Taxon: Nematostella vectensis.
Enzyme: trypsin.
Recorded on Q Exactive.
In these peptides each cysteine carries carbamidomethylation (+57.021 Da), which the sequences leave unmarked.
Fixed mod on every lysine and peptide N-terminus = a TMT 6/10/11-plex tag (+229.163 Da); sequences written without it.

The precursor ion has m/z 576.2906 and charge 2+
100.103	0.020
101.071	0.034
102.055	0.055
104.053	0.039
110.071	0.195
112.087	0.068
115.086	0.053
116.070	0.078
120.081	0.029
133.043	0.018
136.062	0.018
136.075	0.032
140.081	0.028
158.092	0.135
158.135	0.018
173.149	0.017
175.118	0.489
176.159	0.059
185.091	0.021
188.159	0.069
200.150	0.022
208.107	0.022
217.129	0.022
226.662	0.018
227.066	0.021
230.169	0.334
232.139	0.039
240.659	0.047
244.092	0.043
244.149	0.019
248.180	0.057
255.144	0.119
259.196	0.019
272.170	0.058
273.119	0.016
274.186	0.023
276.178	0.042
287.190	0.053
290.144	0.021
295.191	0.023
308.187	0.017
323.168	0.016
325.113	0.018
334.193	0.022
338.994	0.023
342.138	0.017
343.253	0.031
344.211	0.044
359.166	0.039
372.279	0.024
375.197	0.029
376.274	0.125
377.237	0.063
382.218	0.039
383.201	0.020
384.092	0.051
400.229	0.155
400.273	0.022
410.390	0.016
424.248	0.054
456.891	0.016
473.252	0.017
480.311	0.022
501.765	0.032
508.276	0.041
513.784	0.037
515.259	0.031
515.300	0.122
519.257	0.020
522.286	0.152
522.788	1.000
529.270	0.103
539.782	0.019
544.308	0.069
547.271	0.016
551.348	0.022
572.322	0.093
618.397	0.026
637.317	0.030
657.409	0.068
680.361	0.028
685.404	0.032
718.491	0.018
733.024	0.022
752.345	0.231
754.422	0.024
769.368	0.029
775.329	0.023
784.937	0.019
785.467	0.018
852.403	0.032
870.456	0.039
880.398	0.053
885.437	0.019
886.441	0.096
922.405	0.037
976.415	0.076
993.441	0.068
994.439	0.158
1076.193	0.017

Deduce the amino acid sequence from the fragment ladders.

The precursor at m/z 576.2906 with charge 2+ has a neutral mass of 1150.567 Da.

Start at 19.018 (water plus a proton) and follow the y series from the C-terminus:
y1 175.118: +156.100 = R
y2 272.170: +97.052 = P
y3 400.229: +128.059 = Q
y4 515.259: +115.030 = D
y6 775.329: +260.070 = perhaps E + M (order unknown)
Beyond the last y ion, up to the whole peptide (MH+): 376.24 = F with the terminal +229.16

The b series is read from the N-terminus and starts from a proton (1.007):
b1 377.237: +376.230 = F with the terminal +229.16
b2 508.276: +131.039 = M
b3 637.317: +129.041 = E
b4 752.345: +115.028 = D
b5 880.398: +128.053 = Q
Step from the final b ion to the whole peptide (MH+ - H2O): 253.17 = perhaps P + R (order unknown)

The match is FMEDQPR (calculated mass 1150.564 Da).

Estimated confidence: confident
What each peak is: [(101.071, "immonium Q"), (102.055, "immonium E"), (104.053, "immonium M"), (112.087, "immonium R-NH3"), (120.081, "immonium F"), (158.092, "y1-NH3"), (175.118, "y1"), (230.169, "whole tag"), (255.144, "y2-NH3"), (272.170, "y2"), (377.237, "b1"), (382.218, "y3-H2O"), (383.201, "y3-NH3"), (400.229, "y3"), (508.276, "b2"), (515.259, "y4"), (637.317, "b3"), (752.345, "b4"), (775.329, "y6"), (852.403, "a5"), (880.398, "b5")]